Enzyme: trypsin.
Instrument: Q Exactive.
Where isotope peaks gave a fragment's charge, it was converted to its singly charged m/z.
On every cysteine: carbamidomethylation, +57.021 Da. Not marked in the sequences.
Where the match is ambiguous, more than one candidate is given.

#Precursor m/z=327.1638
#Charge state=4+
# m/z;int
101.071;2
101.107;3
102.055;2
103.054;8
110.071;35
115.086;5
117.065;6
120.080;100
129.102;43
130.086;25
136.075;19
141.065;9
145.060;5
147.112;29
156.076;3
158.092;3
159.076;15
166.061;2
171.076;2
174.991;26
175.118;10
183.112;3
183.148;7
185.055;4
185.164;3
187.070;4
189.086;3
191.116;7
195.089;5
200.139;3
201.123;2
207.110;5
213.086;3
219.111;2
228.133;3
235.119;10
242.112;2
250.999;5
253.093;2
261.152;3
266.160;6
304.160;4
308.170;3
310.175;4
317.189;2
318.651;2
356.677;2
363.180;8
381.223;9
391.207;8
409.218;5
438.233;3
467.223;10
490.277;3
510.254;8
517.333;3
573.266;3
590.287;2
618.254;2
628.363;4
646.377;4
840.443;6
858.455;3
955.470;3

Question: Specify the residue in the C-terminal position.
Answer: K, that is, lysine.

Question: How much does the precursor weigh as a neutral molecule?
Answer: 1304.626 Da, the result of (m/z minus 1.00728) times 4.

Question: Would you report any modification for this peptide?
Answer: No, none.

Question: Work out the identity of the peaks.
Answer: {"y1": 147.112, "y3": 381.223, "y3(2+)": 191.116, "y5": 646.377, "y7": 858.455, "y9(3+)": 363.180, "b2": 219.111, "y1-18": 129.102, "y1-17": 130.086, "y2-18": 266.160, "y7-18": 840.443, "y8-17": 955.470, "internal-AD-28": 159.076, "internal-AD": 187.070, "internal-PD": 213.086, "internal-PH": 235.119, "internal-DH": 253.093, "immonium K": 101.107, "immonium H": 110.071, "immonium F": 120.080}

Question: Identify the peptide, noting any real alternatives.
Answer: FADNPDHKPHK
Certainty: 95%
Also possible: -

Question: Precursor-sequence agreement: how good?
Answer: The theoretical m/z is 327.1638, which gives an error of -0.1 ppm.